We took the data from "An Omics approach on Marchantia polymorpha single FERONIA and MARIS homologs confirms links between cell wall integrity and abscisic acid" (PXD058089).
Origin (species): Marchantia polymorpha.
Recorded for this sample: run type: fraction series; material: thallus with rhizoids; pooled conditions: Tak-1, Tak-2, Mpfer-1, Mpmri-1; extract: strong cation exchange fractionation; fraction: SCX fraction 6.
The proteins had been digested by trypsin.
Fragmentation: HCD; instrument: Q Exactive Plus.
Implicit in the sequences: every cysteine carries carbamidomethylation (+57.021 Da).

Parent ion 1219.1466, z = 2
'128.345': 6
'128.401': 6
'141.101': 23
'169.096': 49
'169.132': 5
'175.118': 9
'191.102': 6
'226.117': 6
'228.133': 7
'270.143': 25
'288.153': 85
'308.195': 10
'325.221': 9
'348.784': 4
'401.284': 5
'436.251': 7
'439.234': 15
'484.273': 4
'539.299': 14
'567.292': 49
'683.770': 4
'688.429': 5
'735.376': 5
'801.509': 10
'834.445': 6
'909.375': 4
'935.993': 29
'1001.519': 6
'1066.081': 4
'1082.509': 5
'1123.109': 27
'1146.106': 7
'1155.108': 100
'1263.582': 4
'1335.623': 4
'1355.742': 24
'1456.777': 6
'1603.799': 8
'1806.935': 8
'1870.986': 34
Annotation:
175.118 y1 +R
401.284 y3 +LL
688.429 y6 +STV
801.509 y7 +L
1355.742 y13
1456.777 y14 +T
1870.986 y18
935.993 y18++
1001.519 y19++ +M
1155.108 y22++ +PPL
226.117 b3 +GAP
436.251 b5 +PL
567.292 b6 +M
735.376 b8 +PA
834.445 b9 +V
1123.109 y22-CH4SO++
1146.106 y22-H2O++
539.299 a6
141.101 internal AP-CO
169.096 internal AP
270.143 internal STV-H2O
288.153 internal STV
308.195 internal PPL
439.234 internal PPLM
Call: GAPPLMPAVM[Oxidation]TPSGPTDLSTVLLR
Confidence: 99%
Molecular formula: C107H181N27O33S2; Calculated monoisotopic mass: 2436.2757 Da; Precursor mass error: +1.2 ppm; Explained intensity: 86%; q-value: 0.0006; Precursor neutral mass: 2436.279 Da; Order taken from the database: G1-A2, P4-L5, P7-A8, P12-D17, S19-V21